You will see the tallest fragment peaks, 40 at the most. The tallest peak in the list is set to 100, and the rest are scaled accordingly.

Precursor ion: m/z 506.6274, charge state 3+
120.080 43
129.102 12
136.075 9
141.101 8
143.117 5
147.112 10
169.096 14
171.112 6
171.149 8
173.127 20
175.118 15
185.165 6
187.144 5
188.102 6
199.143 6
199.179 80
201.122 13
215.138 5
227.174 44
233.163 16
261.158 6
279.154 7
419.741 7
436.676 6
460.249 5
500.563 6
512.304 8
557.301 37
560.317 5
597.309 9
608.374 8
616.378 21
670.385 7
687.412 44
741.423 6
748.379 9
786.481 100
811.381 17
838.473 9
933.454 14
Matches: {"VVEIAPAPALPEGVR": "confident, 99%"}
PTMs: none
Chemical formula: C69H116N18O20
Calculated mass: 1516.8613 Da
Mass error: -0.6 ppm
Intensity explained: 17%
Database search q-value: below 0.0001
Taxon: Caenorhabditis elegans
Neutral mass: 1516.860 Da
Order not shown by the fragments: E3-A5, P6-A7, E12-V14
Annotated peaks:
120.080 43 n/a
129.102 12 n/a
136.075 9 n/a
141.101 8 n/a
143.117 5 n/a
147.112 10 n/a
169.096 14 n/a
171.112 6 n/a
171.149 8 a2
173.127 20 n/a
175.118 15 y1
185.165 6 n/a
187.144 5 n/a
188.102 6 n/a
199.143 6 b2
199.179 80 n/a
201.122 13 n/a
215.138 5 n/a
227.174 44 n/a
233.163 16 n/a
261.158 6 n/a
279.154 7 y5(2+)
419.741 7 y8(2+)
436.676 6 n/a
460.249 5 y4
500.563 6 n/a
512.304 8 b5
557.301 37 y5
560.317 5 n/a
597.309 9 n/a
608.374 8 n/a
616.378 21 n/a
670.385 7 y6
687.412 44 n/a
741.423 6 y7
748.379 9 n/a
786.481 100 n/a
811.381 17 n/a
838.473 9 y8
933.454 14 n/a

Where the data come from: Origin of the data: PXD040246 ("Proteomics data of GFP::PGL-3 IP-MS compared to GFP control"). The material is from Caenorhabditis elegans. The sample: material: embryos; treatment: heat stress (26 °C); extract: GFP-Trap immunoprecipitation. enzyme=trypsin. Fragmentation: HCD; instrument: Orbitrap Exploris 480.